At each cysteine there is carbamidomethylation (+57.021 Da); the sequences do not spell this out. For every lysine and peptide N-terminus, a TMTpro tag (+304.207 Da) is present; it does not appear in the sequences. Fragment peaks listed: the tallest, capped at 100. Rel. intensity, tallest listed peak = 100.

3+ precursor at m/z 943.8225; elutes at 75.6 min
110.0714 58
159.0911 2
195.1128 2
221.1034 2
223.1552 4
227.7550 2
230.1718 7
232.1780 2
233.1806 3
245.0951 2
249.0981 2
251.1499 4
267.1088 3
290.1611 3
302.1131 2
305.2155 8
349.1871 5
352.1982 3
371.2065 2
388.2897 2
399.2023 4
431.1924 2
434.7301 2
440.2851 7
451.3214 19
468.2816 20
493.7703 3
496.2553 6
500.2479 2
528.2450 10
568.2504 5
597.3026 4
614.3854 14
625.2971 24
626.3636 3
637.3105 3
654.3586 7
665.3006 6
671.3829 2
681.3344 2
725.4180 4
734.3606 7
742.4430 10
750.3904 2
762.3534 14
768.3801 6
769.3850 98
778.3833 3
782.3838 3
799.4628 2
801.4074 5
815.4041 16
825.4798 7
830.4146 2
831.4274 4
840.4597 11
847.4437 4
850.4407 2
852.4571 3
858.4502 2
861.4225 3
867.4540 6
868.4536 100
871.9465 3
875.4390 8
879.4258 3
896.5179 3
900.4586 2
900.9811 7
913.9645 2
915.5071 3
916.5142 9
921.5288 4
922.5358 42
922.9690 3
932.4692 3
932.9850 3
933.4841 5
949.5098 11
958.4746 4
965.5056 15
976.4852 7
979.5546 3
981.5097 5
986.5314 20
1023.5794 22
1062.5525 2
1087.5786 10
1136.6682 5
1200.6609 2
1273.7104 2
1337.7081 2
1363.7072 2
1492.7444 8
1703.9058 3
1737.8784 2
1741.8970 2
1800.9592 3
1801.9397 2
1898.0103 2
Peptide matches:
1) YWDVPPPGFEHITPM(ox)QYK (firm, 99%)
Modifications: oxidation on M15 | Chemical formula: C122[13C]14H195N25[15N]4O34S | Mass error: -1.3 ppm | Matched intensity: 79% | Cleavages seen: 14 of 17 | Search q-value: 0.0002 | Protein: Splicing factor U2AF 65 kDa subunit (U2AF2, P26368) | Residues: 91-108 | Species: Homo sapiens | Precursor neutral mass: 2828.446 Da | Residues whose order the peaks leave open: P7-F9, P14-M15
Peak assignments: 868.45 b4 | 769.39 b3 | 110.07 imm H | 922.54 y5-CH4SO | 625.30 internal PPPGFE | 1023.58 y6-CH4SO | 468.28 b1 | 986.53 y5 | 451.32 y1 | 815.40 b11++ | 965.51 b5 | 614.39 y2 | 840.46 a4 | 949.51 y14-CH4SO++ | 528.25 internal PPGFE | 1087.58 y6 | 742.44 y3 | 1492.74 b10 | 305.22 whole tag | 900.98 y13-CH4SO++ | 825.48 y4-CH4SO | 440.29 a1 | 654.36 b2 | 665.30 internal PPGFEH | 496.26 internal PPPGF | 349.19 internal PPPG | 933.48 y13++ isotope | 568.25 internal PGFEH | 1136.67 y7-CH4SO | 981.51 y14++ | 223.16 internal HI-CO | 725.42 y3-NH3 | 399.20 internal PPGF | 251.15 internal HI | 1703.91 y12-CH4SO | 1800.96 y13-CH4SO | 493.77 y5++ | 932.99 y13++ | 267.11 internal EH | 871.95 b12++ | 352.20 internal HIT | 626.36 a2 | 245.10 internal PM(ox) | 431.19 internal PGFE | 1363.71 b9 | 1200.66 y7 | 302.11 internal WD | 249.10 internal EH-H2O | 681.33 internal PGFEHI | 1898.01 y14-CH4SO | 195.11 internal PP | 159.09 imm W | 1062.55 b6 | 850.44 b4-H2O

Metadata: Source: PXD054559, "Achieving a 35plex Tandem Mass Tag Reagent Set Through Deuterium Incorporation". Biological source: Homo sapiens. Recorded for this sample: material: cells. Digestion enzyme: trypsin. These are HCD spectra.